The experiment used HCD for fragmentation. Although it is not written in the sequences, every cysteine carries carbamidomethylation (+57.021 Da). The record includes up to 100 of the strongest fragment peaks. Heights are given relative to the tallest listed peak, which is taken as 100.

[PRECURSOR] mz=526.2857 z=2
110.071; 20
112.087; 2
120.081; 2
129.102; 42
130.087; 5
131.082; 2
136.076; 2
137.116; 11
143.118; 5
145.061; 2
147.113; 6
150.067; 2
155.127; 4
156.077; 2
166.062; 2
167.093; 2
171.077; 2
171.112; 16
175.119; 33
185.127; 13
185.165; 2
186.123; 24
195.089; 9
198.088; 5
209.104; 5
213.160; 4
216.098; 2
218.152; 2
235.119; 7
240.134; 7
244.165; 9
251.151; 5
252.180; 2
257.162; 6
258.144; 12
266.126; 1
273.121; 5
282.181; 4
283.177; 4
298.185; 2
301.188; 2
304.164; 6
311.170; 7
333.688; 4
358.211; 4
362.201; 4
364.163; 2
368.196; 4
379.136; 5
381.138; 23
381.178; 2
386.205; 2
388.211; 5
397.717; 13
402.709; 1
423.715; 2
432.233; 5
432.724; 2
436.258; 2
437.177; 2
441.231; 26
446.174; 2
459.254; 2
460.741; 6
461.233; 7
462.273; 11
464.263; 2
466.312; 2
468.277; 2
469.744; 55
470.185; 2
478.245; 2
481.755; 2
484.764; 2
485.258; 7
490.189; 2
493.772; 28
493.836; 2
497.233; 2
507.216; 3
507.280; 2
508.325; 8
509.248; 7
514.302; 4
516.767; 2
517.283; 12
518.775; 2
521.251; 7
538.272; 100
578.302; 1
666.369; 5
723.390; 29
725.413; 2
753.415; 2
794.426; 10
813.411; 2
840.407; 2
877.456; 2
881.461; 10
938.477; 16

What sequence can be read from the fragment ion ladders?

At charge 2+, a precursor m/z of 526.2857 gives a neutral mass of 1050.557 Da.

Start at 19.018 (water plus a proton) and follow the y series from the C-terminus:
y1 175.119: +156.101 = R
y2 304.164: +129.045 = E
y4 538.272: +234.108 = possibly A + Y, or F + S, or H + P
y5 666.369: +128.097 = K
y6 723.390: +57.021 = G
y7 794.426: +71.036 = A
y8 881.461: +87.035 = S
y9 938.477: +57.016 = G
Gap between the last y ion and the whole peptide (MH+): 113.09 = L/I

The b ladder begins at 1.007 (a proton) and is read from the N-terminus:
b2 171.112: +170.105 = possibly A + V, or G + L/I
b3 258.144: +87.032 = S
b ion 386.205: +128.061 = possibly Q, or A + G
b ion 514.302: +128.097 = K
b ion 877.456: +363.154 = a stretch of undetermined residues
Whole peptide (MH+, less water) minus the last b ion: 156.10 = R

That gives LGSAGK[234.108 Da]ER; these steps do not settle the rest. Any L could be I.

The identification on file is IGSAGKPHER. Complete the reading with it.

Gap 234.108 -> PH (234.112)
Calculated mass 1050.557 Da; observed 1050.557 Da.

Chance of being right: 0.99
Interpreted peaks:
110.071 imm(H)
112.087 imm(R-NH3)
143.118 a2
145.061 internal-GS
171.112 b2
175.119 y1
186.123 internal-GK
198.088 internal-GSA-H2O
216.098 internal-GSA
235.119 internal-PH
240.134 b3-H2O
257.162 internal-AGK
258.144 b3
273.121 internal-GSAG
283.177 internal-GKP
304.164 y2
311.170 b4-H2O
333.688 y5²⁺
358.211 a5
362.201 y6²⁺
364.163 internal-PHE
368.196 b5-H2O
386.205 b5
397.717 y7²⁺
432.233 y8-H2O²⁺
432.724 y8-NH3²⁺
441.231 y8²⁺
460.741 y9-H2O²⁺
461.233 y9-NH3²⁺
469.744 y9²⁺
514.302 b6
517.283 prec-H2O²⁺
521.251 y4-NH3
538.272 y4
666.369 y5
723.390 y6
794.426 y7
877.456 b9
881.461 y8
938.477 y9